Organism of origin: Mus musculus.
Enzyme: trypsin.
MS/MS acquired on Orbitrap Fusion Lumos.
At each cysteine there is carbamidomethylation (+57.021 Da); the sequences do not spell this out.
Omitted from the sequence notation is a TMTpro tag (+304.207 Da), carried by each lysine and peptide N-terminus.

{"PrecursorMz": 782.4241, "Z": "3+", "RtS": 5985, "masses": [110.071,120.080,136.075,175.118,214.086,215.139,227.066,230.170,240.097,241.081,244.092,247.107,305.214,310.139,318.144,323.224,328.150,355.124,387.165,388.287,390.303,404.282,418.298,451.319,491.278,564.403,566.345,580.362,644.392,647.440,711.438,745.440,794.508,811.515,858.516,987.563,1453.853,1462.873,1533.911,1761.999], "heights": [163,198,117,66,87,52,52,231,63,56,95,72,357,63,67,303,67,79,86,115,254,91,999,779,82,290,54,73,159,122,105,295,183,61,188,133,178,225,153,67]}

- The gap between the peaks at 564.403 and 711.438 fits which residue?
  The spacing of 147.035 matches methionine (M) with oxidation, whose residue mass is 147.035.

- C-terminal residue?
  Lysine, K.

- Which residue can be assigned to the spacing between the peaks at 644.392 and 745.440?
  Gap 101.048: threonine (T), residue mass 101.048.

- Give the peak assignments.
  F immonium 120.080
internal TL 215.139
internal DQ 244.092
intact tag 305.214
internal PET-H2O 310.139
internal PET 328.150
a1 390.303
b1 418.298
y1 451.319
y2 564.403
b3 644.392
y3-CH4SO 647.440
y3 711.438
b4 745.440
y4-CH4SO 794.508
b5 858.516
b6 987.563

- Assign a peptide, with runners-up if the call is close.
  - IPETLEEDQQFM[Oxidation]LK - very high, 99%

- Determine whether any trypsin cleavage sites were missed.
  Missed cleavages: none.